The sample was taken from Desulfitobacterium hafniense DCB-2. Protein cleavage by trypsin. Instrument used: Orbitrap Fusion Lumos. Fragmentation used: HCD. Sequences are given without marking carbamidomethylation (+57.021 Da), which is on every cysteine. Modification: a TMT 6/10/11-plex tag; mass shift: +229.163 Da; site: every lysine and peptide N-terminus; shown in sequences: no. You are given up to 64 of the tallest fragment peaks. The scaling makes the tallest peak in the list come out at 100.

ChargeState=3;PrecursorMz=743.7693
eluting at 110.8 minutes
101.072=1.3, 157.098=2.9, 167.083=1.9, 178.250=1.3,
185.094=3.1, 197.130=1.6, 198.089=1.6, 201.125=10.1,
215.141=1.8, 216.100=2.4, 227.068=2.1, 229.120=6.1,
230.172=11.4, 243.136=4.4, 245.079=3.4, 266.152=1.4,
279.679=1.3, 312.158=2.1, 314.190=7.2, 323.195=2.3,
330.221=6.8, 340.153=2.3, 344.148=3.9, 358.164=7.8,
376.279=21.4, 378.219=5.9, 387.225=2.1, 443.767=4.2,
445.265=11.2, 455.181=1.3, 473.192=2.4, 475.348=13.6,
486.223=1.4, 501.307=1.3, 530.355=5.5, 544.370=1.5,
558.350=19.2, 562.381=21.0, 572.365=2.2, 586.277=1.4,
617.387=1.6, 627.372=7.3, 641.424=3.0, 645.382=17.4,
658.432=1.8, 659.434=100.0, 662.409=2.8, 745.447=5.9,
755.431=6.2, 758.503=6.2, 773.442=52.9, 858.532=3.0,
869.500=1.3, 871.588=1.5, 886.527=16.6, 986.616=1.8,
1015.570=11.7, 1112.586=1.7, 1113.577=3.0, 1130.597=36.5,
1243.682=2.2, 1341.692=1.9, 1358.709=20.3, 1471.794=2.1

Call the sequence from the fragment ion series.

The precursor at m/z 743.7693 with charge 3+ has a neutral mass of 2228.286 Da.

y series read C-terminus first; origin at water plus a proton (19.018):
y1 376.279: +357.261 = K(+229.16)
y2 475.348: +99.069 = V
y3 562.381: +87.033 = S
y4 659.434: +97.053 = P
y5 758.503: +99.069 = V
y6 871.588: +113.085 = L/I
y7 986.616: +115.028 = D
Gap between the last y ion and the whole peptide (MH+): 1242.68 = residues left unassigned

The b series goes from the N-terminus, and its starting value is a proton (1.007):
b2 445.265: +444.258 = a gap (could be N + T, or Q + S, after taking off the terminal +229.16, in either order)
b3 558.350: +113.085 = L/I
b4 645.382: +87.032 = S
b5 773.442: +128.060 = Q
b6 886.527: +113.085 = L/I
b7 1015.570: +129.043 = E
b8 1130.597: +115.027 = D
b9 1243.682: +113.085 = L/I
b10 1358.709: +115.027 = D
b11 1471.794: +113.085 = L/I

That gives [444.258 Da]LSQLEDLDLVPSVK; these steps do not settle the rest. L stands for leucine or isoleucine, which have the same mass.

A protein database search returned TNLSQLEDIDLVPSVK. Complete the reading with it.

The gap of 444.258 is (tmt)-TN, calculated 444.254.
The peptide's calculated mass is 2228.267 Da.

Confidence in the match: confident
Fragment annotation:
101.072,imm(Q)
157.098,int. PS-CO
167.083,int. PS-H2O
185.094,int. PS
197.130,int. VP
198.089,int. SQ-H2O
201.125,int. LS
215.141,int. LE-CO
216.100,int. SQ
227.068,int. ED-H2O
229.120,int. DI
230.172,tag ion
243.136,int. LE
245.079,int. ED
330.221,y4++
340.153,int. LED-H2O
344.148,int. DID
358.164,int. LED
376.279,y1+
445.265,b2+
473.192,int. EDID
475.348,y2+
486.223,int. QLED
530.355,a3+
544.370,y3-H2O+
558.350,b3+
562.381,y3+
617.387,a4+
627.372,b4-H2O+
641.424,y4-H2O+
645.382,b4+
659.434,y4+
745.447,a5+
755.431,b5-H2O+
758.503,y5+
773.442,b5+
858.532,a6+
869.500,b6-NH3+
871.588,y6+
886.527,b6+
986.616,y7+
1015.570,b7+
1112.586,b8-H2O+
1113.577,b8-NH3+
1130.597,b8+
1243.682,b9+
1341.692,b10-NH3+
1358.709,b10+
1471.794,b11+